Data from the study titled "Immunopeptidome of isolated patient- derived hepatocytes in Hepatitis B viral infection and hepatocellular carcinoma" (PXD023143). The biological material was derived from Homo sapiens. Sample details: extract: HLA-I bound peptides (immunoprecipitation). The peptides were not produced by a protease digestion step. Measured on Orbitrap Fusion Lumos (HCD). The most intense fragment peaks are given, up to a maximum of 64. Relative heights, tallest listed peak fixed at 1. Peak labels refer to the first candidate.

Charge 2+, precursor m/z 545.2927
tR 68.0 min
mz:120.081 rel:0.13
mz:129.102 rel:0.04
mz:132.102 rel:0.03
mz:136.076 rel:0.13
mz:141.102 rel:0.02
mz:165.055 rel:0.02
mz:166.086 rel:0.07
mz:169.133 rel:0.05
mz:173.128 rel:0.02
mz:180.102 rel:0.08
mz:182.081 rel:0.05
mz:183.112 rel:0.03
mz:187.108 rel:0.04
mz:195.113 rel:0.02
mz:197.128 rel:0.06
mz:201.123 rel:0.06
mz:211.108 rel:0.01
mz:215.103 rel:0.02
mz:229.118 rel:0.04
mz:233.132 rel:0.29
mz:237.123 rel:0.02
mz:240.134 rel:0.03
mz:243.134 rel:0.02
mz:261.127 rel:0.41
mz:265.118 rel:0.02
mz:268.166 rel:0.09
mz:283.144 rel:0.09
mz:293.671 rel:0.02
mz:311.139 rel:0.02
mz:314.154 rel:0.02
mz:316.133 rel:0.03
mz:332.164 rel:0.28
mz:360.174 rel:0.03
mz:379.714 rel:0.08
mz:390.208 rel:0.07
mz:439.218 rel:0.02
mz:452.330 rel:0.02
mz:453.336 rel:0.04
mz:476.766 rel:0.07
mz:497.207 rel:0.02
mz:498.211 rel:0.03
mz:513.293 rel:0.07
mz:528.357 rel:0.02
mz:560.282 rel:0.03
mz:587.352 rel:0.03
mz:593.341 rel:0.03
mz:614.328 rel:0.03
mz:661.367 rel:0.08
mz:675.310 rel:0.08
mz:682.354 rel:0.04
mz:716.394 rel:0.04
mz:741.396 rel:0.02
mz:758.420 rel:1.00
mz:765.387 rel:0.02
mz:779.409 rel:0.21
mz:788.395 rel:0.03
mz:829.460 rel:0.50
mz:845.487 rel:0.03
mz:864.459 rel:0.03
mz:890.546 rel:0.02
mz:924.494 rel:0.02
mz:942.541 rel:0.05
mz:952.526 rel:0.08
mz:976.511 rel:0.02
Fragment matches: 166.086 -> y1+ +F, 661.367 -> y5+, 758.420 -> y6+ +P, 379.714 -> y6++, 829.460 -> y7+ +A, 942.541 -> y8+ +L, 261.127 -> b2+ +M[Oxidation]L, 332.164 -> b3+ +A, 924.494 -> b8+, 741.396 -> y6-NH3+, 197.128 -> b2-CH4SO+, 268.166 -> b3-CH4SO+, 314.154 -> b3-H2O+, 233.132 -> a2+, 513.293 -> precursor-CH4SO++, 195.113 -> int PP, 243.134 -> int EL, 593.341 -> int PPREL, 120.081 -> imm(F)
Candidates:
#1 M[Oxidation]LAPPRELF (0.99)
Cleavages seen: 5 of 8
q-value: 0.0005
Protein match: CCR4-NOT transcription complex subunit 11 (CNOT11, Q9UKZ1)
Species: Homo sapiens
Residues whose order the peaks leave open: P5-L8